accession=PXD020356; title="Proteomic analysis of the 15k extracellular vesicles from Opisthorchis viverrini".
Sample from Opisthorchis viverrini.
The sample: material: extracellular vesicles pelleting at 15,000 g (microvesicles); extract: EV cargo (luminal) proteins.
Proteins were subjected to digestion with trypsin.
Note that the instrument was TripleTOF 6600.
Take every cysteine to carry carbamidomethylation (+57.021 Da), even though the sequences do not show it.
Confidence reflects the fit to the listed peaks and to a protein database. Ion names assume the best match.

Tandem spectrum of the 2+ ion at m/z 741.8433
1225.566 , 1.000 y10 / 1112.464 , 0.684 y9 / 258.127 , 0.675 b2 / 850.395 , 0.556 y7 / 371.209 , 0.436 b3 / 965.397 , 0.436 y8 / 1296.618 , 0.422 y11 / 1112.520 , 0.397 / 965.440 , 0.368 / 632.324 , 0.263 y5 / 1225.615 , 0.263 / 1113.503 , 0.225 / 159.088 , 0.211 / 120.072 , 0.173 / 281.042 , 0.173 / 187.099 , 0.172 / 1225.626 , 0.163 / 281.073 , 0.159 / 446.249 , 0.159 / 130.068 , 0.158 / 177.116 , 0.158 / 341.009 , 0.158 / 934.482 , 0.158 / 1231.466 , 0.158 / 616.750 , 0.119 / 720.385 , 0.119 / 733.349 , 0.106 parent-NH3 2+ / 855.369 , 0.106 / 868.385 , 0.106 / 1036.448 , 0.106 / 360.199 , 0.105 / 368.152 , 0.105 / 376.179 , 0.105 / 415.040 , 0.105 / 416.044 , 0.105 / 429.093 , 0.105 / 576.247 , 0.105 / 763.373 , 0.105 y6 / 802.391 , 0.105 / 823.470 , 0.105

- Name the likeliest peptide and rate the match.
  WALFDSMWAAER (confidence 0.99)

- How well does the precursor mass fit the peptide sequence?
  theoretical_mz=741.8454; error=-2.8 ppm.